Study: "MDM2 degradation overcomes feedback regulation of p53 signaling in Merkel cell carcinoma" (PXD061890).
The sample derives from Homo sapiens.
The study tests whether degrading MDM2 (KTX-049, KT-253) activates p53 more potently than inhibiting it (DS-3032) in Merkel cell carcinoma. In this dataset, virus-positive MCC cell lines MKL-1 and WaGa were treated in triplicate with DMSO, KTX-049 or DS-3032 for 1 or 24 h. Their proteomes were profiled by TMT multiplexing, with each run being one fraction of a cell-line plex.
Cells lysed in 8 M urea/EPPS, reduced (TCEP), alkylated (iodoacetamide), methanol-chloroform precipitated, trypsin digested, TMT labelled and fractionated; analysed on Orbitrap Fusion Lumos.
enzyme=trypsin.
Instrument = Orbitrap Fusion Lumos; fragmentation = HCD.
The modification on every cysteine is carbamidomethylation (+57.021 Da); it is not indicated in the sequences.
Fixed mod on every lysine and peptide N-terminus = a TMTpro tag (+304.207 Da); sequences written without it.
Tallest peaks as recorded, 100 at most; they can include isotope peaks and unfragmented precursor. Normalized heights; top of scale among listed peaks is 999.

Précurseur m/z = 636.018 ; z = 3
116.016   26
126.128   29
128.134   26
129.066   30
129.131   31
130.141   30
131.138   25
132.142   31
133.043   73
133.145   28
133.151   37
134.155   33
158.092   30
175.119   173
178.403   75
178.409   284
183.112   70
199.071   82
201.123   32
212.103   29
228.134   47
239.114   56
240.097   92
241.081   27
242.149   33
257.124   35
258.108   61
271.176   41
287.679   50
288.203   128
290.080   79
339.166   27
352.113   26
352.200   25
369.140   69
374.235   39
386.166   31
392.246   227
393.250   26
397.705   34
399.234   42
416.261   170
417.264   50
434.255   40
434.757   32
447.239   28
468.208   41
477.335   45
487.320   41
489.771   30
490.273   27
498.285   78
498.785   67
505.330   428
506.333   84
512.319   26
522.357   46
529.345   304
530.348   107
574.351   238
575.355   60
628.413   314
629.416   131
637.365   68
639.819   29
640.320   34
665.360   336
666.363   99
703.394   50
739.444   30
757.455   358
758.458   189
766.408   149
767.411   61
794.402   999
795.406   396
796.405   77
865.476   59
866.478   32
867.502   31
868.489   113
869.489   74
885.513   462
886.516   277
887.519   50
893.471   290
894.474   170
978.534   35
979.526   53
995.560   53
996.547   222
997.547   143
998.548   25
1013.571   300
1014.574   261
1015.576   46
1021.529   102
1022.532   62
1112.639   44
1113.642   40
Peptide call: SLCEVQQEVLQLR
Confidence in the match: very high
Modifications: only the fixed ones; Chemical formula: C75[13C]7H141N21[15N]2O26S; Theoretical neutral mass: 1905.0314 Da; Intensity explained: 84%; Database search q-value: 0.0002; Measured neutral mass: 1905.032 Da; Order not shown by the fragments: none
Peak assignments:
m/z 794.402: b4
m/z 885.513: y7
m/z 505.330: b2
m/z 795.406: b4 13C
m/z 757.455: y6
m/z 665.360: b3
m/z 628.413: y5
m/z 529.345: y4
m/z 1013.571: y8
m/z 893.471: b5
m/z 886.516: y7 13C
m/z 1014.574: y8 13C
m/z 392.246: b1
m/z 996.547: y8-NH3
m/z 758.458: y6 13C
m/z 175.119: y1
m/z 416.261: y3
m/z 894.474: b5 13C
m/z 766.408: a4
m/z 997.547: y8-NH3 13C
m/z 629.416: y5 13C
m/z 288.203: y2
m/z 868.489: y7-NH3
m/z 530.348: y4 13C
m/z 1021.529: b6
m/z 666.363: b3 13C
m/z 240.097: int. QE-H2O
m/z 506.333: b2 13C
m/z 290.080: int. CE
m/z 498.285: y8-H2O 2+
m/z 796.405: b4 13C2
m/z 869.489: y7-NH3 13C
m/z 133.043: imm C(cam)
m/z 498.785: y8-H2O 2+ 13C
m/z 1022.532: b6 13C
m/z 767.411: a4 13C
m/z 258.108: int. QE
m/z 865.476: a5
m/z 995.560: y8-H2O
m/z 417.264: y3 13C
m/z 887.519: y7 13C2
m/z 228.134: int. VQ
m/z 1015.576: y8 13C2
m/z 477.335: a2
m/z 1112.639: y9
m/z 399.234: y3-NH3
m/z 487.320: b2-H2O
m/z 271.176: y2-NH3
m/z 434.255: y7-H2O 2+
m/z 1113.642: y9 13C
m/z 133.151: reporter ion
m/z 257.124: int. QQ
m/z 242.149: int. LQ
m/z 134.155: reporter ion
m/z 866.478: a5 13C
m/z 434.757: y7-H2O 2+ 13C
m/z 129.131: reporter ion
m/z 386.166: int. QQE
m/z 867.502: y7-H2O
m/z 132.142: reporter ion
m/z 739.444: y6-H2O
m/z 158.092: y1-NH3
m/z 130.141: reporter ion
m/z 126.128: reporter ion
m/z 133.145: reporter ion
m/z 393.250: b1 13C
m/z 512.319: y4-NH3
m/z 128.134: reporter ion
m/z 131.138: reporter ion
m/z 998.548: y8-NH3 13C2